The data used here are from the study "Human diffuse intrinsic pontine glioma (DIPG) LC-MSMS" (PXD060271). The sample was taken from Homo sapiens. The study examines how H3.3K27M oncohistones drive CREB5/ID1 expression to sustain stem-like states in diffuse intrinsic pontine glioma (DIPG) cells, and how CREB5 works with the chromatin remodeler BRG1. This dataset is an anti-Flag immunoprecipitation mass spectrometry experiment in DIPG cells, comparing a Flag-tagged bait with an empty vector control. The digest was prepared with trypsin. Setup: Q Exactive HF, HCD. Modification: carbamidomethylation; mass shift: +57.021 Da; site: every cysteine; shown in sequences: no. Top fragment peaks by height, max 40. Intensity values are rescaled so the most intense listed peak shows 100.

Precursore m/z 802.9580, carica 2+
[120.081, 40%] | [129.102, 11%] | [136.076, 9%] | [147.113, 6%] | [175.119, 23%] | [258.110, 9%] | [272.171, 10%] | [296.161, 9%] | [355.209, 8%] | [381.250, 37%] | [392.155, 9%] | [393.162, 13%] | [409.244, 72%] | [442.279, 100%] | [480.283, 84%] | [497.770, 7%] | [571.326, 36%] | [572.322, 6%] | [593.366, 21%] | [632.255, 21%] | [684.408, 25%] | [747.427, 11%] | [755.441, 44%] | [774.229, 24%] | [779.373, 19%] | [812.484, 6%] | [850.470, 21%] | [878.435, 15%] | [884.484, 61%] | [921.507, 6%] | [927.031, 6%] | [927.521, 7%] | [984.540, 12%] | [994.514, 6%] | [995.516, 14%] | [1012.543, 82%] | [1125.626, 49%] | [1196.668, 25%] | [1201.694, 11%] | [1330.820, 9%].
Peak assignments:
* 175.119 = y1 +R
* 442.279 = y4 +PAV
* 571.326 = y5 +E
* 684.408 = y6 +L
* 755.441 = y7 +A
* 884.484 = y8 +E
* 1012.543 = y9 +Q
* 1125.626 = y10 +L
* 1196.668 = y11 +A
* 296.161 = b3 +[Glu->pyro-Glu]-ELA
* 409.244 = b4 +L
* 480.283 = b5 +A
* 593.366 = b6 +L
* 850.470 = b8 +QE
* 921.507 = b9 +A
* 995.516 = y9-NH3
* 497.770 = y9-H2O²⁺
* 381.250 = a4
* 258.110 = internal-QE
ID: [Glu->pyro-Glu]-ELALALQEALEPAVR
Conf.: leaning